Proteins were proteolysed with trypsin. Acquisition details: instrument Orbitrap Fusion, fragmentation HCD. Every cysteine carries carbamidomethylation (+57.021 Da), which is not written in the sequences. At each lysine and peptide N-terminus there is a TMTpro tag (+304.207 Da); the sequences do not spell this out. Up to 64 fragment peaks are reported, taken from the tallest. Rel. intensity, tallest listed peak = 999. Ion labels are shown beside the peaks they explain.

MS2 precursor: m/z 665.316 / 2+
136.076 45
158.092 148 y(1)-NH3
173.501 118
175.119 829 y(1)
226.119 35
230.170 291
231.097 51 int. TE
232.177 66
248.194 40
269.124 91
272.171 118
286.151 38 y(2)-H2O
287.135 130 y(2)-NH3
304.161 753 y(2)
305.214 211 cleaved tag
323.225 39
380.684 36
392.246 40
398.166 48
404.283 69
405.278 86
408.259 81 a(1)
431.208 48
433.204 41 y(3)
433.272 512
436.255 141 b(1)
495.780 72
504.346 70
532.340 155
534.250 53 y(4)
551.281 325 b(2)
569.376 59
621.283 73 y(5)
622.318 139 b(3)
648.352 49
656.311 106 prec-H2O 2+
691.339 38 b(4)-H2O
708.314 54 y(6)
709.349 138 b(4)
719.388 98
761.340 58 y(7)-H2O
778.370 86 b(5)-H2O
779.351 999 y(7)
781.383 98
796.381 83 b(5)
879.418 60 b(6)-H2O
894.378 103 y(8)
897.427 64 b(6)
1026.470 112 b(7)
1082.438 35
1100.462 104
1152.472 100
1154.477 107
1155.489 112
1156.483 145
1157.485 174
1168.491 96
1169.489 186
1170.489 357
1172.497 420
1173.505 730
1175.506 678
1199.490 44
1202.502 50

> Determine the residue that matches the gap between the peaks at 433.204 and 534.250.
The gap amounts to 101.046; the matching residue is threonine (T) at residue mass 101.048.

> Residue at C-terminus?
R (arginine).

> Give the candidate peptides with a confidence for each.
- MDASSTEER (confidence 99%)